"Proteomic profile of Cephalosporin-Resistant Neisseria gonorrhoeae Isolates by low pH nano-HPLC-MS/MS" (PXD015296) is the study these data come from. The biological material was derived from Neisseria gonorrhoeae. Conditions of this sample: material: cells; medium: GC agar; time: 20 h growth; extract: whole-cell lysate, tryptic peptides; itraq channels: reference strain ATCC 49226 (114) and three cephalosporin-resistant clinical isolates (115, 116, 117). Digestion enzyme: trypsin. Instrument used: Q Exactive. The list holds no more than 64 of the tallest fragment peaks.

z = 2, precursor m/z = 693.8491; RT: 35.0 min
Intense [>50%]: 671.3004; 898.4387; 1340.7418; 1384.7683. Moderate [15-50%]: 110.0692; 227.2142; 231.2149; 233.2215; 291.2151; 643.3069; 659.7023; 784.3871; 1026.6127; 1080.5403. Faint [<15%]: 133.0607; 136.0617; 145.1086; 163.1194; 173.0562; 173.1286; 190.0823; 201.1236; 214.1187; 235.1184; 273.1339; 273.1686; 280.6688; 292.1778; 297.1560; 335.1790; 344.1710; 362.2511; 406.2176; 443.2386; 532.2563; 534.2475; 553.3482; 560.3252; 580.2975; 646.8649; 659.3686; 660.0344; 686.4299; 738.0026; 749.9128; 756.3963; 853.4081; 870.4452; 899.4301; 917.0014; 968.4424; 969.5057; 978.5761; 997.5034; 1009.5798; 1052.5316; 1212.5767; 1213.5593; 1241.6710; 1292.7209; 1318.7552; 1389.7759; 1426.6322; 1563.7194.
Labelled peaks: y1 +N (133.0607); y2 +G (190.0823); b1 +[+144.1021]-Q (273.1686); b3 +TC[+57.0215] (534.2475); b4 +H (671.3004); b5 +I (784.3871); b6 +N (898.4387); b7 +V (997.5034); y2-NH3 (173.0562); b8-H2O (1080.5403); a4 (643.3069); a5 (756.3963); a7 (969.5057); immonium H (110.0692); tag ion (145.1086)
Match: [+144.1021]-QTC[+57.0215]HINVTVGN - 99%
Mods: an iTRAQ 4-plex tag on the N-terminus and carbamidomethylation on C3 | Calculated mass: 1385.6843 Da | Precursor mass error: -0.5 ppm | Share of listed intensity explained: 37% | Observed mass: 1385.684 Da | Order taken from the database: T2-C3, T8-V9